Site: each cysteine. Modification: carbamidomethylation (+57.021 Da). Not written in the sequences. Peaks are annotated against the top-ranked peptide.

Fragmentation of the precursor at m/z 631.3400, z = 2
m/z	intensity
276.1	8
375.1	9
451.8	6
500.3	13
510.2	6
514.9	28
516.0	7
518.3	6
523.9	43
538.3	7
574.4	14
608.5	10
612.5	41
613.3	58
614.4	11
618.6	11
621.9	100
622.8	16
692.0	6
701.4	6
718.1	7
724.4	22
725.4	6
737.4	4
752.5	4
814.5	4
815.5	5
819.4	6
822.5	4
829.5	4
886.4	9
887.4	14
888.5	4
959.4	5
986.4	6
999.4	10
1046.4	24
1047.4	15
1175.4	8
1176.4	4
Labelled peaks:
y8++: 500.3
precursor-H2O++: 621.9
y6: 829.5
y7: 886.4
y8: 999.4
Likeliest peptide: YVLGMQELFR[Label:13C(6)] 0.35

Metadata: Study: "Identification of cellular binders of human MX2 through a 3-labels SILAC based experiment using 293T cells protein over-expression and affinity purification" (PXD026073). Derived from Homo sapiens. Experimental condition: strain: 293T; material: cell lysate; extract: streptavidin affinity purification. Protease: trypsin. The experiment used LTQ Orbitrap Velos as its mass spectrometer. MS2 resolution: low (0.5 m/z tolerance).